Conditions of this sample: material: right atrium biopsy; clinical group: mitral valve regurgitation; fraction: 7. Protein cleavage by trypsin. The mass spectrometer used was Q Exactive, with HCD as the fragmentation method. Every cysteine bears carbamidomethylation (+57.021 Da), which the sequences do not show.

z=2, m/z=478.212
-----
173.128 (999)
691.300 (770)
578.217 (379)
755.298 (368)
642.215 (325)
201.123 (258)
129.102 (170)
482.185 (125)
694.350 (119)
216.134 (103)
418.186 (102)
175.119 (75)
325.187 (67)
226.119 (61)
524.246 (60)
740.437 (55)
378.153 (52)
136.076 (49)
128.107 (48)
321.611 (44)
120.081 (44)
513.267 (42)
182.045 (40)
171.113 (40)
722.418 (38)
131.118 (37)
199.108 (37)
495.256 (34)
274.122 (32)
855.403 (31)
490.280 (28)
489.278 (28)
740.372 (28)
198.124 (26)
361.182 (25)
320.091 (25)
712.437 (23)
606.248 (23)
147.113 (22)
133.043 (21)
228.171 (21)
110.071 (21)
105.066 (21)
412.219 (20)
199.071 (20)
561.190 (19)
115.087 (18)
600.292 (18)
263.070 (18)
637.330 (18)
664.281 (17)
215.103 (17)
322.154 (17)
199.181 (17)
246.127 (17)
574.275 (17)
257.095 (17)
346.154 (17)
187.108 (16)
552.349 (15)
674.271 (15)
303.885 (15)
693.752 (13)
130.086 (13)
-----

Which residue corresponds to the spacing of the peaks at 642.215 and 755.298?
Difference 113.083, in line with leucine or isoleucine (L/I) (residue mass 113.084).

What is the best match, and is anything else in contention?
SILCCM(+15.99)R
Match probability: 0.98

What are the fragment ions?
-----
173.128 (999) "a(2)"
691.300 (770) "y(5)-CH4SO"
578.217 (379) "y(4)-CH4SO"
755.298 (368) "y(5)"
642.215 (325) "y(4)"
201.123 (258) "b(2)"
129.102 (170) "?"
482.185 (125) "y(3)"
694.350 (119) "?"
216.134 (103) "?"
418.186 (102) "y(3)-CH4SO"
175.119 (75) "y(1)"
325.187 (67) "?"
226.119 (61) "?"
524.246 (60) "?"
740.437 (55) "?"
378.153 (52) "y(5)^2"
136.076 (49) "?"
128.107 (48) "?"
321.611 (44) "y(4)^2"
120.081 (44) "?"
513.267 (42) "?"
182.045 (40) "?"
171.113 (40) "?"
722.418 (38) "?"
131.118 (37) "?"
199.108 (37) "?"
495.256 (34) "?"
274.122 (32) "LC internal"
855.403 (31) "?"
490.280 (28) "?"
489.278 (28) "?"
740.372 (28) "?"
198.124 (26) "?"
361.182 (25) "?"
320.091 (25) "?"
712.437 (23) "?"
606.248 (23) "?"
147.113 (22) "?"
133.043 (21) "immonium C(cam)"
228.171 (21) "?"
110.071 (21) "?"
105.066 (21) "?"
412.219 (20) "?"
199.071 (20) "?"
561.190 (19) "?"
115.087 (18) "?"
600.292 (18) "?"
263.070 (18) "?"
637.330 (18) "?"
664.281 (17) "?"
215.103 (17) "?"
322.154 (17) "y(2)"
199.181 (17) "?"
246.127 (17) "LC-CO internal"
574.275 (17) "?"
257.095 (17) "?"
346.154 (17) "y(5)-CH4SO^2"
187.108 (16) "?"
552.349 (15) "?"
674.271 (15) "?"
303.885 (15) "?"
693.752 (13) "?"
130.086 (13) "?"
-----

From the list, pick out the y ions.
y1, y2, y3, y4 and y5.

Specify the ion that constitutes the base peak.
m/z 173.128 corresponds to a(2), i.e. the first 2 residues (SI), charge 1+, minus CO.

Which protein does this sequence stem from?
Adenosine deaminase (ADA, P00813), residues 150 to 156.